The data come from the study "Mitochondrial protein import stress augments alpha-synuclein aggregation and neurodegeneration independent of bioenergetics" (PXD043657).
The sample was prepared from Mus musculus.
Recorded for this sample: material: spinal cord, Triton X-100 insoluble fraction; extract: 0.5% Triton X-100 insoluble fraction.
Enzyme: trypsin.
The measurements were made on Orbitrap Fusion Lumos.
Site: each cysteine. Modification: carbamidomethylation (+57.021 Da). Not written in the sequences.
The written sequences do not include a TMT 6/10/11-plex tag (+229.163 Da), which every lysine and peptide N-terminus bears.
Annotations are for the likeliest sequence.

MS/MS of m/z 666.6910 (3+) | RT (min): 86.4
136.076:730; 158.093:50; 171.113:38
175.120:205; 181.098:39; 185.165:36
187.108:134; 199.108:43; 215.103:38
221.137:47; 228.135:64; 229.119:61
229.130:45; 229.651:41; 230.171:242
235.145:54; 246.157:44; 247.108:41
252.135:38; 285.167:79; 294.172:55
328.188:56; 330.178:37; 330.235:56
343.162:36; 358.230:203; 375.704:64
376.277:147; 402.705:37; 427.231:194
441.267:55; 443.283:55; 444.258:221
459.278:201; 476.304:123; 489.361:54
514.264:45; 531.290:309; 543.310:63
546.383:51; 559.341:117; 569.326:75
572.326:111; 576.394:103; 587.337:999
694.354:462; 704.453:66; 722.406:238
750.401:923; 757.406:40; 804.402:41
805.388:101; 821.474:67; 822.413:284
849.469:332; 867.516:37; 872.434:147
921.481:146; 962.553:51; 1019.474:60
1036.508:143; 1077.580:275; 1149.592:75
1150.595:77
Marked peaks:
175.120	y1 +R
246.157	y2 +A
444.258	y4 +PT
531.290	y5 +S
694.354	y6 +Y
822.413	y7 +Q
921.481	y8 +V
1036.508	y9 +D
1149.592	y10 +L
358.230	b1 +Q
459.278	b2 +T
587.337	b3 +Q
750.401	b4 +Y
849.469	b5 +V
962.553	b6 +L
1077.580	b7 +D
158.093	y1-NH3
229.130	y2-NH3
330.178	y3-NH3
427.231	y4-NH3
514.264	y5-NH3
804.402	y7-H2O
805.388	y7-NH3
402.705	y7-H2O 2+
1019.474	y9-NH3
441.267	b2-H2O
569.326	b3-H2O
330.235	a1
559.341	a3
722.406	a4
821.474	a5
171.113	int. PT-CO
181.098	int. PT-H2O
187.108	int. DV-CO
199.108	int. PT
215.103	int. DV
228.135	int. VQ
229.119	int. LD
328.188	int. VLD
343.162	int. DVQ
136.076	Y immonium
230.171	intact tag
1150.595	y10 iso1
Candidates, best first:
- QTQYVLDVQYSPTAR (0.99)
Modified residues: only the fixed ones; Theoretical neutral mass: 1997.0421 Da; Precursor mass error: +4.5 ppm; Explained intensity: 84%; Bonds covered: 13 of 14; Taxon: Mus musculus; Precursor neutral mass: 1997.051 Da